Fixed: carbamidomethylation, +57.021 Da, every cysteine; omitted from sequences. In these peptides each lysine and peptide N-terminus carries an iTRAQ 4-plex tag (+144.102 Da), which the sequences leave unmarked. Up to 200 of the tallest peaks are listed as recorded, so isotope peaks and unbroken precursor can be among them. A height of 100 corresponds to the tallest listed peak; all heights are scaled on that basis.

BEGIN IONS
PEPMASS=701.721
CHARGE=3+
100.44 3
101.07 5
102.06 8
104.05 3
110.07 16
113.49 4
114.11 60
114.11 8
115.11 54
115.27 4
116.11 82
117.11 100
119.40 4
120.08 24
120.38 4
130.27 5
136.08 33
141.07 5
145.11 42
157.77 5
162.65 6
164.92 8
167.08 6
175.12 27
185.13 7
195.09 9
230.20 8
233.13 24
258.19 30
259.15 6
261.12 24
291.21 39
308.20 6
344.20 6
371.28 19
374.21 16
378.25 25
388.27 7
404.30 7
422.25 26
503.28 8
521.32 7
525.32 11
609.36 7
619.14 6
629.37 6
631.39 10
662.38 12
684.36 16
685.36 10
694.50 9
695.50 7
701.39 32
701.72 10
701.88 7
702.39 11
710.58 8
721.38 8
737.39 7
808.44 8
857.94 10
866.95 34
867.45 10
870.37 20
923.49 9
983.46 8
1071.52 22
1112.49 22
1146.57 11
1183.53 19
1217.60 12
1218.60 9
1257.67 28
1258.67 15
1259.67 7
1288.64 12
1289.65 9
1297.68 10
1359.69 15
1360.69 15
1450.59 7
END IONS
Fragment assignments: 291.21 is y1, 378.25 is y2, 525.32 is y3, 662.38 is y4, 1146.57 is y8, 1217.60 is y9, 1288.64 is y10, 1359.69 is y11, 866.95 is y14^2, 923.49 is y15^2, 258.19 is b1, 371.28 is b2, 631.39 is b4, 857.94 is y14-H2O^2, 230.20 is a1, 701.72 is p^3, 374.21 is int(LPY), 110.07 is imm(H), 120.08 is imm(F), 136.08 is imm(Y), 145.11 is cleaved tag, 114.11 is tag reporter, 114.11 is tag reporter, 115.11 is tag reporter, 116.11 is tag reporter, 117.11 is tag reporter, 867.45 is y14^2 13C, 1218.60 is y9 13C, 1289.65 is y10 13C, 1360.69 is y11 13C
Best candidate: ILPYLAAAYALDHFSK, carrying a sodium ion in place of a proton (+21.982 Da) at an undetermined site [90%]
Taxon: Mus musculus
Observed mass: 2102.141 Da

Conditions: Derived from Mus musculus. Experimental condition: material: sperm; itraq mix: Cmtm4 knockout and wild type. Cleaved with trypsin. Mass spectrometer used: Q Exactive.